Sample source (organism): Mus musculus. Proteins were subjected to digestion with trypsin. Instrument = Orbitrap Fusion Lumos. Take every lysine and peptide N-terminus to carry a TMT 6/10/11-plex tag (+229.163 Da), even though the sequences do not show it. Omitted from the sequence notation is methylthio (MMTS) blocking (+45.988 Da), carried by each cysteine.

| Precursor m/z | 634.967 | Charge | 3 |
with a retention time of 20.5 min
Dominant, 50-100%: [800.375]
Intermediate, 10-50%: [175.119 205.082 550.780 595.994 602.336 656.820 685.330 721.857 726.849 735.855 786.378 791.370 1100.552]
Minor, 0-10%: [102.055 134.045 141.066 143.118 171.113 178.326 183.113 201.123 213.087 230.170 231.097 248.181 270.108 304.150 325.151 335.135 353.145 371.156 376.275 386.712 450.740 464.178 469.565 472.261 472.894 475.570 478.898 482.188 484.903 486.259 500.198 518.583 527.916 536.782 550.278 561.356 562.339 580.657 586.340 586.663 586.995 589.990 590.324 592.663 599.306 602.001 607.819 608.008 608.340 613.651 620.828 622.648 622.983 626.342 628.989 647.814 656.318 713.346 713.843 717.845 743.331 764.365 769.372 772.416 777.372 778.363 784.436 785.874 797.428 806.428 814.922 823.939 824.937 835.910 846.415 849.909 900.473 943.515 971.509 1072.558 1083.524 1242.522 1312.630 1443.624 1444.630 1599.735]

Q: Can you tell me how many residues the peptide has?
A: 15 residues long.

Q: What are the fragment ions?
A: 134.045 -> y1 +D; 205.082 -> y2 +A; 304.150 -> y3 +V; 772.416 -> b4; 386.712 -> b4(2+); 900.473 -> b5 +Q; 450.740 -> b5(2+); 971.509 -> b6 +A; 486.259 -> b6(2+); 1100.552 -> b7 +E; 550.780 -> b7(2+); 599.306 -> b8(2+) +P; 1312.630 -> b9 +D; 656.820 -> b9(2+); 685.330 -> b10(2+) +G; 735.855 -> b11(2+) +T; 1599.735 -> b12 +E; 800.375 -> b12(2+); 849.909 -> b13(2+) +V; 1242.522 -> y12-18; 626.342 -> b3-17; 1083.524 -> b7-17; 647.814 -> b9-18(2+); 726.849 -> b11-18(2+); 791.370 -> b12-18(2+); 943.515 -> a6; 1072.558 -> a7; 143.118 -> int(VA-28); 171.113 -> int(VA); 213.087 -> int(PD); 231.097 -> int(TE); 270.108 -> int(PDG); 371.156 -> int(PDGT); 500.198 -> int(PDGTE); 102.055 -> immonium E; 230.170 -> whole tag

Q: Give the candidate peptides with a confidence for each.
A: {"QREEQAEPDGTEVAD": "near certain, 99%"}

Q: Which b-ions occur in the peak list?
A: b4, b5, b6, b7, b8, b9, b10, b11, b12 and b13.